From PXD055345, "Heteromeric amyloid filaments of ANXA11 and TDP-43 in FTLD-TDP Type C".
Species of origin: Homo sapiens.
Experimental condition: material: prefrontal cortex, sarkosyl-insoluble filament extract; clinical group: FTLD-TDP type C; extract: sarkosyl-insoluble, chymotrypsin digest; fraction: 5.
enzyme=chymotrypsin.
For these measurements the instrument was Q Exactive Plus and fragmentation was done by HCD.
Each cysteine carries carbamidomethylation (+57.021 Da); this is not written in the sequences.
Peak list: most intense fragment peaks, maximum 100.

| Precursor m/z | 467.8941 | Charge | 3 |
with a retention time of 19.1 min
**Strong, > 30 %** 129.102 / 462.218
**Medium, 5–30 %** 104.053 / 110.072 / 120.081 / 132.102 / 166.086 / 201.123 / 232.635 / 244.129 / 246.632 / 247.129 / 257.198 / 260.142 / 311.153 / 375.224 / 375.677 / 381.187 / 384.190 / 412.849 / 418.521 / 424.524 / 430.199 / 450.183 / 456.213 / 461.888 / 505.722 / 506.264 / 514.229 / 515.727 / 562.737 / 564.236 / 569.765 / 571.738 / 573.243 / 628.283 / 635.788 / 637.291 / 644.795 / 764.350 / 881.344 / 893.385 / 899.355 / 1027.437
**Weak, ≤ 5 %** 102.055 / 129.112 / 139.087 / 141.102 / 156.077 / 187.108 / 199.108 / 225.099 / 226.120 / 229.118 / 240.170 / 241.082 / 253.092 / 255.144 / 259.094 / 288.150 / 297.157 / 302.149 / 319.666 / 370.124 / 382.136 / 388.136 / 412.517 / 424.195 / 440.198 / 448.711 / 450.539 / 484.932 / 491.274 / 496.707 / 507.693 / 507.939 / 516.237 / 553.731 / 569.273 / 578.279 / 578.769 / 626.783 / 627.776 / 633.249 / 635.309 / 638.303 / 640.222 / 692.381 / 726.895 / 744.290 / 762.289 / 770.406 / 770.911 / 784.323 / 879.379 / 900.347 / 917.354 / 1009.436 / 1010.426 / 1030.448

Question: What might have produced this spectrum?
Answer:
* KKN[+0.9840]HEEEMKDL, confident

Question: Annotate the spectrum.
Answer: 132.102: y1+, 247.129: y2+, 375.224: y3+, 506.264: y4+, 635.309: y5+, 764.350: y6+, 893.385: y7+, 1030.448: y8+, 515.727: y8++, 573.243: y9++, 637.291: y10++, 257.198: b2+, 129.102: b2++, 255.144: b4++, 319.666: b5++, 384.190: b6++, 448.711: b7++, 514.229: b8++, 578.279: b9++, 635.788: b10++, 229.118: y2-H2O+, 564.236: y9-H2O++, 628.283: y10-H2O++, 240.170: b2-NH3+, 491.274: b4-H2O+, 246.632: b4-NH3++, 311.153: b5-NH3++, 375.677: b6-NH3++, 879.379: b7-NH3+, 440.198: b7-NH3++, 1009.436: b8-H2O+, 1010.426: b8-NH3+, 505.722: b8-NH3++, 569.273: b9-H2O++, 569.765: b9-NH3++, 626.783: b10-H2O++, 461.888: precursor-H2O+++, 462.218: precursor-NH3+++, 225.099: internal-N[+0.9840]H-CO, 241.082: internal-EE-H2O, 244.129: internal-KN[+0.9840], 253.092: internal-N[+0.9840]H, 259.094: internal-EE, 260.142: internal-MK, 370.124: internal-EEE-H2O, 381.187: internal-KN[+0.9840]H, 382.136: internal-N[+0.9840]HE, 388.136: internal-EEE, 102.055: immonium E, 104.053: immonium M, 110.072: immonium H

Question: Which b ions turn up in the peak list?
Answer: b2, b4, b5, b6, b7, b8, b9 and b10.

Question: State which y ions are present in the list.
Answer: y1, y2, y3, y4, y5, y6, y7, y8, y9 and y10.

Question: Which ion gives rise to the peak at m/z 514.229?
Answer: The m/z 514.229 peak is b8++, meaning the first 8 residues (KKNHEEEM), charge 2+.

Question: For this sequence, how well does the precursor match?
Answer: The m/z calculates to 467.8941, so the error is -0.1 ppm.